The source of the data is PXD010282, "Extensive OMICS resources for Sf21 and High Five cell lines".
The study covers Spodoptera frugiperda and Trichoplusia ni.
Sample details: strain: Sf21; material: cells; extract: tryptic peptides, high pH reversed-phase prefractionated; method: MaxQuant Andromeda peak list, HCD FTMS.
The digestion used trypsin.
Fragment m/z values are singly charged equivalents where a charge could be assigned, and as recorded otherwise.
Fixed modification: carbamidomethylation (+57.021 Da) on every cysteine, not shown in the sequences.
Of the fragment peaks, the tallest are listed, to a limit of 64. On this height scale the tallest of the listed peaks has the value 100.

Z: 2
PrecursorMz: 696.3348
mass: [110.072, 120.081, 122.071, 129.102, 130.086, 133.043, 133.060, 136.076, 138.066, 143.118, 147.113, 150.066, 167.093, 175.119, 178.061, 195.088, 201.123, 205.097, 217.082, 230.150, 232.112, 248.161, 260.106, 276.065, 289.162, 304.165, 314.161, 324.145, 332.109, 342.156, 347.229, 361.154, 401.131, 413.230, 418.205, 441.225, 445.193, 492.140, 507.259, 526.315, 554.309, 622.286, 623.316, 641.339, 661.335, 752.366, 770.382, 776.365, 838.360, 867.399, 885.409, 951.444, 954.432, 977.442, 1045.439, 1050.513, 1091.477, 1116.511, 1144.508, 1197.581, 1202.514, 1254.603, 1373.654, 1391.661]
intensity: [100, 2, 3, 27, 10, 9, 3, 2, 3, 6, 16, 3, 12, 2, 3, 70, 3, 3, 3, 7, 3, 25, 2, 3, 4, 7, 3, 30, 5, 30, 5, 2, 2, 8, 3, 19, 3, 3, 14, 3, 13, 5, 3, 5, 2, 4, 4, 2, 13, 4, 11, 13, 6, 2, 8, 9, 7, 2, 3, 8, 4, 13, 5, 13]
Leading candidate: HGFVLSEDCVTK (99%)
Modified residues: only the fixed ones
Share of listed intensity explained: 90%
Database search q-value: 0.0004
Observed mass: 1390.655 Da
Order taken from the database: none
Explained peaks:
mz,ion
147.113,y1
248.161,y2
347.229,y3
507.259,y4
622.286,y5
838.360,y7
951.444,y8
1050.513,y9
1197.581,y10
1254.603,y11
195.088,b2
342.156,b3
441.225,b4
554.309,b5
641.339,b6
770.382,b7
885.409,b8
1045.439,b9
1144.508,b10
129.102,y1-H2O
130.086,y1-NH3
230.150,y2-H2O
324.145,b3-H2O
752.366,b7-H2O
867.399,b8-H2O
167.093,a2
314.161,a3
413.230,a4
526.315,a5
1116.511,a10
1391.661,prec
201.123,internal-LS
205.097,internal-GF
217.082,internal-SE
232.112,internal-CV-CO
260.106,internal-CV
276.065,internal-DC
304.165,internal-GFV
332.109,internal-SED
361.154,internal-CVT
445.193,internal-LSED
492.140,internal-SEDC
110.072,immonium H
120.081,immonium F
133.043,immonium C(cam)